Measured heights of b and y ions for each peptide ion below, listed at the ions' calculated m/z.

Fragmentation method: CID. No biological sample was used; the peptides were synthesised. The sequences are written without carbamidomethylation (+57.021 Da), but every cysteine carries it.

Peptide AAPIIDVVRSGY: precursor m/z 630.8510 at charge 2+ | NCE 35
182.081  0.01 <y1>
239.103  0.01 <y2>
240.134  0.01 <b3>
326.135  0.05 <y3>
353.218  0.02 <b4>
398.203  0.01 <y7^2+>
466.302  0.05 <b5>
468.287  0.02 <b9^2+>
482.236  0.13 <y4>
511.287  0.01 <y9^2+>
511.803  0.01 <b10^2+>
540.314  0.05 <b11^2+>
559.814  1.00 <y10^2+>
581.304  0.10 <y5>
581.329  0.10 <b6>
595.332  0.02 <y11^2+>
680.373  0.10 <y6>
680.398  0.10 <b7>
779.466  0.10 <b8>
795.400  0.10 <y7>
908.484  0.08 <y8>
935.567  0.13 <b9>
1021.568  0.01 <y9>
1022.599  0.02 <b10>
1079.621  0.04 <b11>
1118.620  0.02 <y10>
1189.658  0.01 <y11>

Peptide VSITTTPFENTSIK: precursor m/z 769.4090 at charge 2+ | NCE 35
260.197  0.01 <y2>
300.192  0.01 <b3>
347.229  0.01 <y3>
401.239  0.04 <b4>
448.277  0.04 <y4>
468.245  0.04 <y8^2+>
502.287  0.02 <b5>
518.769  0.01 <y9^2+>
562.320  0.02 <y5>
569.293  0.01 <y10^2+>
603.335  0.06 <b6>
619.817  0.04 <y11^2+>
676.359  0.12 <y12^2+>
691.362  0.02 <y6>
700.388  0.01 <b7>
719.875  0.02 <y13^2+>
838.430  0.02 <y7>
847.456  0.01 <b8>
935.483  1.00 <y8>
976.499  0.01 <b9>
1036.531  0.38 <y9>
1090.542  0.01 <b10>
1137.579  0.19 <y10>
1191.589  0.01 <b11>
1238.626  0.17 <y11>
1278.621  0.01 <b12>
1351.710  0.01 <y12>
1391.705  0.02 <b13>
1438.742  0.01 <y13>

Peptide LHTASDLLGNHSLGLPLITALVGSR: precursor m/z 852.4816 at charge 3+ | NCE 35
251.150  0.07 <b2>
262.151  0.01 <y2>
313.151  0.01 <b6^2+>
319.172  0.02 <y3>
352.198  0.01 <b3>
352.208  0.01 <y7^2+>
369.693  0.01 <b7^2+>
418.241  0.05 <y4>
426.235  0.01 <b8^2+>
454.745  0.01 <b9^2+>
465.293  0.01 <y9^2+>
510.267  0.04 <b5>
511.767  0.01 <b10^2+>
513.819  0.14 <y10^2+>
531.325  0.06 <y5>
580.296  0.04 <b11^2+>
602.362  0.07 <y6>
623.812  0.03 <b12^2+>
625.294  0.03 <b6>
655.414  0.12 <y13^2+>
680.354  0.10 <b13^2+>
698.930  0.02 <y14^2+>
703.410  0.28 <y7>
708.865  0.15 <b14^2+>
738.378  0.07 <b7>
765.407  0.73 <b15^2+>
767.459  0.11 <y15^2+>
816.494  0.18 <y8>
824.481  0.18 <y16^2+>
870.476  0.08 <b17^2+>
908.484  0.04 <b9>
909.533  0.06 <y18^2+>
927.018  0.10 <b18^2+>
929.578  0.06 <y9>
966.075  0.08 <y19^2+>
1013.060  0.04 <b20^2+>
1022.527  0.03 <b10>
1023.589  0.05 <y20^2+>
1026.631  0.96 <y10>
1067.105  0.12 <y21^2+>
1069.602  0.08 <b21^2+>
1102.624  0.31 <y22^2+>
1119.136  0.08 <b22^2+>
1139.715  0.08 <y11>
1147.647  0.08 <b23^2+>
1153.147  1.00 <y23^2+>
1159.585  0.01 <b11>
1191.163  0.04 <b24^2+>
1196.736  0.22 <y12>
1221.677  0.01 <y24^2+>
1246.617  0.01 <b12>
1309.820  0.13 <y13>
1359.702  0.01 <b13>
1396.852  0.05 <y14>
1416.723  0.01 <b14>
1529.807  0.09 <b15>
1533.911  0.01 <y15>
1704.976  0.01 <y17>
1739.944  0.01 <b17>

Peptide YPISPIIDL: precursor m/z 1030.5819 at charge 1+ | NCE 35
360.213  0.06 <y3>
374.207  0.06 <b3>
461.239  0.22 <b4>
473.297  0.01 <y4>
558.292  0.05 <b5>
570.350  1.00 <y5>
657.382  0.49 <y6>
671.376  0.51 <b6>
770.466  0.02 <y7>
784.460  0.82 <b7>
867.519  0.12 <y8>
899.487  0.93 <b8>

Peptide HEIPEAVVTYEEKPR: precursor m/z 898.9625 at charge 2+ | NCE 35
267.109  0.07 <b2>
272.172  0.01 <y2>
380.193  0.12 <b3>
388.701  0.02 <b7^2+>
400.267  0.03 <y3>
461.735  0.01 <y7^2+>
511.269  0.02 <y8^2+>
529.309  0.06 <y4>
570.290  0.01 <b10^2+>
596.322  0.06 <y10^2+>
606.288  0.05 <b5>
658.352  0.03 <y5>
677.325  0.04 <b6>
699.333  0.06 <b12^2+>
709.370  0.04 <y12^2+>
763.380  0.02 <b13^2+>
765.912  0.23 <y13^2+>
776.394  0.18 <b7>
811.907  0.02 <b14^2+>
821.415  0.12 <y6>
830.433  0.09 <y14^2+>
875.462  0.10 <b8>
922.463  0.11 <y7>
976.510  0.04 <b9>
1021.531  0.13 <y8>
1120.600  0.04 <y9>
1191.637  0.07 <y10>
1268.616  0.03 <b11>
1320.679  0.02 <y11>
1397.658  0.08 <b12>
1417.732  1.00 <y12>
1525.753  0.03 <b13>
1530.816  0.14 <y13>
1622.806  0.01 <b14>
1659.859  0.05 <y14>

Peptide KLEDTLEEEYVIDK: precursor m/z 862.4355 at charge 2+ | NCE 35
242.186  0.01 <b2>
262.140  0.16 <y2>
371.229  0.10 <b3>
375.224  0.36 <y3>
415.219  0.01 <b7^2+>
474.292  0.21 <y4>
479.740  0.03 <b8^2+>
486.256  0.36 <b4>
544.261  0.03 <b9^2+>
569.287  0.10 <y9^2+>
587.304  0.10 <b5>
625.793  0.04 <b10^2+>
637.356  0.42 <y5>
675.327  0.02 <b11^2+>
700.388  0.25 <b6>
741.846  0.01 <y12^2+>
766.398  0.30 <y6>
789.383  0.01 <b13^2+>
798.388  0.10 <y13^2+>
829.430  0.34 <b7>
895.441  0.56 <y7>
958.473  0.20 <b8>
1024.483  0.73 <y8>
1087.515  0.44 <b9>
1137.567  0.52 <y9>
1238.615  1.00 <y10>
1250.579  0.40 <b10>
1349.647  0.73 <b11>
1353.642  0.59 <y11>
1462.731  0.64 <b12>
1482.685  0.73 <y12>
1577.758  0.45 <b13>
1595.769  0.54 <y13>

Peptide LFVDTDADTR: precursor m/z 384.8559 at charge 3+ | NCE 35
138.587  0.01 <y2^2+>
175.119  0.09 <y1>
196.100  0.03 <y3^2+>
231.619  0.16 <y4^2+>
261.160  0.20 <b2>
276.167  0.42 <y2>
289.132  0.08 <y5^2+>
360.228  0.22 <b3>
391.194  0.45 <y3>
397.170  0.09 <y7^2+>
446.704  0.14 <y8^2+>
462.231  0.52 <y4>
475.255  0.31 <b4>
520.238  0.45 <y9^2+>
576.303  0.20 <b5>
577.258  0.11 <y5>
678.305  0.01 <y6>
691.330  1.00 <b6>
762.367  0.02 <b7>
793.332  0.01 <y7>
877.394  0.01 <b8>
892.401  0.01 <y8>

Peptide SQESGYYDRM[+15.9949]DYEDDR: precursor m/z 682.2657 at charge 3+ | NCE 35
203.090  0.01 <y3^2+>
216.098  0.05 <b2>
290.146  0.03 <y2>
345.140  0.03 <b3>
349.143  0.01 <y5^2+>
405.173  0.01 <y3>
432.173  0.01 <b4>
480.174  0.01 <y7^2+>
489.194  0.01 <b5>
534.215  0.01 <y4>
543.728  0.01 <b9^2+>
558.225  0.03 <y8^2+>
615.738  0.04 <y9^2+>
617.246  0.01 <b10^2+>
652.257  0.02 <b6>
674.759  0.01 <b11^2+>
697.270  0.08 <y10^2+>
697.279  0.08 <y5>
756.291  0.01 <b12^2+>
778.802  0.06 <y11^2+>
807.312  0.15 <y12^2+>
812.306  0.01 <y6>
815.321  0.01 <b7>
820.812  0.01 <b13^2+>
850.828  0.41 <y13^2+>
878.326  0.06 <b14^2+>
915.350  1.00 <y14^2+>
930.348  0.01 <b8>
935.839  0.01 <b15^2+>
959.341  0.01 <y7>
979.379  0.01 <y15^2+>
1086.449  0.01 <b9>
1115.442  0.01 <y8>
1233.484  0.01 <b10>
1348.511  0.01 <b11>

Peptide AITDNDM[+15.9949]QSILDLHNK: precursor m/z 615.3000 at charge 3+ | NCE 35
185.128  0.02 <b2>
256.153  0.01 <y4^2+>
261.156  0.01 <y2>
286.176  0.01 <b3>
313.666  0.01 <y5^2+>
370.208  0.01 <y6^2+>
398.215  0.01 <y3>
401.203  0.01 <b4>
426.751  0.01 <y7^2+>
470.267  0.01 <y8^2+>
511.299  0.01 <y4>
515.246  0.01 <b5>
534.296  0.01 <y9^2+>
607.814  0.03 <y10^2+>
626.326  0.02 <y5>
630.273  0.01 <b6>
665.327  0.02 <y11^2+>
722.348  0.07 <y12^2+>
739.410  0.03 <y6>
779.862  0.12 <y13^2+>
792.372  0.01 <b14^2+>
830.386  1.00 <y14^2+>
849.394  0.01 <b15^2+>
852.494  0.01 <y7>
886.928  0.01 <y15^2+>
905.367  0.01 <b8>
939.526  0.01 <y8>
992.399  0.01 <b9>
1067.584  0.01 <y9>
1105.483  0.01 <b10>
1214.620  0.01 <y10>
1333.594  0.01 <b12>

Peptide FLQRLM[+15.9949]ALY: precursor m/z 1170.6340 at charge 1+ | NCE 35
366.202  0.01 <y3>
389.218  0.05 <b3>
513.238  0.03 <y4>
545.319  0.58 <b4>
626.322  0.01 <y5>
658.404  0.26 <b5>
782.423  0.04 <y6>
805.439  0.12 <b6>
876.476  0.19 <b7>
910.482  0.06 <y7>
989.560  1.00 <b8>
1023.566  0.64 <y8>